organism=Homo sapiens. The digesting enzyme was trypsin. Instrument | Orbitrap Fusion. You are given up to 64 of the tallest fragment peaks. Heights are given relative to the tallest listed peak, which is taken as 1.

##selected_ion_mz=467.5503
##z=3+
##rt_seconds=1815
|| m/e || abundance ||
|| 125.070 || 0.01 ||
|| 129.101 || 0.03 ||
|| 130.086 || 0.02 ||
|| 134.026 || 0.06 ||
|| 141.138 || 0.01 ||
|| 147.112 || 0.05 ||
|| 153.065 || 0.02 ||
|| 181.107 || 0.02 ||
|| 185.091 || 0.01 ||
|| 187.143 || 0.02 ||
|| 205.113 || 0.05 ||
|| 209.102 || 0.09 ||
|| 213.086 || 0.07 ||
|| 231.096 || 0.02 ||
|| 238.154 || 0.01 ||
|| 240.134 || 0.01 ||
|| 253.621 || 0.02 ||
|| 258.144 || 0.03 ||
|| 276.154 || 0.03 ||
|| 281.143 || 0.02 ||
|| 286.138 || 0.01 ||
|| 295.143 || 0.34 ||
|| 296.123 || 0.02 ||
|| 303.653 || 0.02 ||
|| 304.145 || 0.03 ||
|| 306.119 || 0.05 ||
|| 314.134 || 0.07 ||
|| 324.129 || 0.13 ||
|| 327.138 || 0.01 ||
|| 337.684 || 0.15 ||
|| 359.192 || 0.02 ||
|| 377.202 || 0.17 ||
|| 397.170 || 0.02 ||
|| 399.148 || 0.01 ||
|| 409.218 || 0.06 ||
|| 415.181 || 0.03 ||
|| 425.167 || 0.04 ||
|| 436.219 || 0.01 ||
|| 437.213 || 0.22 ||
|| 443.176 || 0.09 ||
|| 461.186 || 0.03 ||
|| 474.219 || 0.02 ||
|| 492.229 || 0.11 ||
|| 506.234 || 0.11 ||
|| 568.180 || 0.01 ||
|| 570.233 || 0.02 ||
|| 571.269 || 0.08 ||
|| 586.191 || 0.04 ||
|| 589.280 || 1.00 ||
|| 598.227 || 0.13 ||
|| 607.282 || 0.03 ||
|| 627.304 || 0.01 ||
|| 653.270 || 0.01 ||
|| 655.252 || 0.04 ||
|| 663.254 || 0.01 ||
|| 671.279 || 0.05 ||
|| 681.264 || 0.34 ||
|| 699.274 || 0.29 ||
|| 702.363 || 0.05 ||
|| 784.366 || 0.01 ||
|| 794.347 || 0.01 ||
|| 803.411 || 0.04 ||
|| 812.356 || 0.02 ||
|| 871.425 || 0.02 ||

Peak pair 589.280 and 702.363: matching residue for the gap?
Gap of 113.083 observed, consistent with residue mass 113.084 for leucine or isoleucine (L/I).

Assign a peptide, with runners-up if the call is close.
{"HADIC[+58.0055]TLPDTEK": "high, 99%"}

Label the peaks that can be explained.
y(5)	589.280
y(5)++	295.143
b(6)-H2O	681.264
b(6)	699.274
b(4)	437.213
y(3)	377.202
b(3)	324.129
b(5)	598.227
y(4)	492.229
internal-PDTE	443.176
b(2)	209.102
y(5)-H2O	571.269
internal-PDT	314.134
internal-PD	213.086
a(4)	409.218
y(6)	702.363
y(1)	147.112
a(6)	671.279
b(3)-H2O	306.119
y(7)	803.411
y(2)	276.154
y(2)-H2O	258.144
y(1)-H2O	129.101
internal-TE	231.096
internal-PDT-H2O	296.123
y(1)-NH3	130.086
y(4)-H2O	474.219
b(7)	812.356
y(3)-H2O	359.192
a(2)	181.107
a(5)	570.233
b(7)-H2O	794.347
internal-PD-CO	185.091
y(5)-H2O++	286.138
a(7)	784.366

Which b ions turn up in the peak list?
b2, b3, b4, b5, b6 and b7.